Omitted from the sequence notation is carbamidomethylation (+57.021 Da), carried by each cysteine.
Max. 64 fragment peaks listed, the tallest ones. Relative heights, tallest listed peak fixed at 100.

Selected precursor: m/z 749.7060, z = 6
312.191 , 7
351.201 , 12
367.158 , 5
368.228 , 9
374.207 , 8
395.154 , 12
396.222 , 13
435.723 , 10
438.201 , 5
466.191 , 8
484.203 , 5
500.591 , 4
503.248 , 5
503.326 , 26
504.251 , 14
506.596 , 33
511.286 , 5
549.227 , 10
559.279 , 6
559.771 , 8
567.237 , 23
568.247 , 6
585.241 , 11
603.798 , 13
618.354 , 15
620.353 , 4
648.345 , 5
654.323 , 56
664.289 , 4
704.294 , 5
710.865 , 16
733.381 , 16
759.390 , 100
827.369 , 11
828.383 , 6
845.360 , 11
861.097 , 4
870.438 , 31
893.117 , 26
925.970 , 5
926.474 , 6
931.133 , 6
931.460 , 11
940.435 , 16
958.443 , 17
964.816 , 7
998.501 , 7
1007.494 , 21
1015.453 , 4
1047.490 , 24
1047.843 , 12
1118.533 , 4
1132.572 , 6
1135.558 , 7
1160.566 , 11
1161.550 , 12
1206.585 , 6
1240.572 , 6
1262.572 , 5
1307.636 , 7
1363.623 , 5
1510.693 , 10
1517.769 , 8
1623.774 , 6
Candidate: EGPEATPYLPNAIFTTNPFVRPDDYGIPITAQHHDDKTVR (99%)
Calculated mass: 4492.2088 Da; Precursor error: -3.7 ppm; Explained intensity: 77%; Backbone bonds with an ion: 20 of 39; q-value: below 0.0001; Protein match: Putative Nitrite oxidoreductase, alpha subunit (NITMOv2_4538, A0A0K2GJY5); Protein positions: 845-884; Residues whose order the peaks leave open: E1-A5, P7-Y8, P10-A12, I13-F14, P18-D24, Y25-I27, K37-R40
Assignments: y_4 at 503.326, y_5 at 618.354, y_6 at 733.381, y_7 at 870.438, y_7(2+) at 435.723, y_8 at 1007.494, y_8(2+) at 504.251, y_9 at 1135.558, y_10 at 1206.585, y_10(2+) at 603.798, y_11 at 1307.636, y_11(2+) at 654.323, y_12(2+) at 710.865, y_13 at 1517.769, y_13(2+) at 759.390, y_13(3+) at 506.596, y_16(2+) at 925.970, y_23(3+) at 893.117, y_24(3+) at 931.133, y_25(3+) at 964.816, y_26(3+) at 998.501, b_5 at 484.203, b_6 at 585.241, b_8 at 845.360, b_9 at 958.443, b_12 at 1240.572, y_9-NH3 at 1118.533, y_9-H2O(2+) at 559.279, y_9-NH3(2+) at 559.771, b_4-H2O at 395.154, b_5-H2O at 466.191, b_6-H2O at 567.237, b_7-H2O at 664.289, b_9-H2O at 940.435, int. PIT at 312.191, int. PYL at 374.207, int. LPNA at 396.222, int. PITAQ at 511.286, int. PITAQH at 648.345, y_16(2+) iso1 at 926.474, y_24(3+) iso1 at 931.460

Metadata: In terms of species, the sample is from Nitrospira moscoviensis. Recorded for this sample: run type: fraction series; strain: M-1; genome: NZ_CP011801.1; material: cells; medium: NOB mineral salts medium with nitrite; setting: membrane bioreactor, steady state; extract: soluble protein fraction, high pH reversed-phase fractionated; fraction: high pH fraction 6. Protease used: trypsin. Acquisition was done on Q Exactive.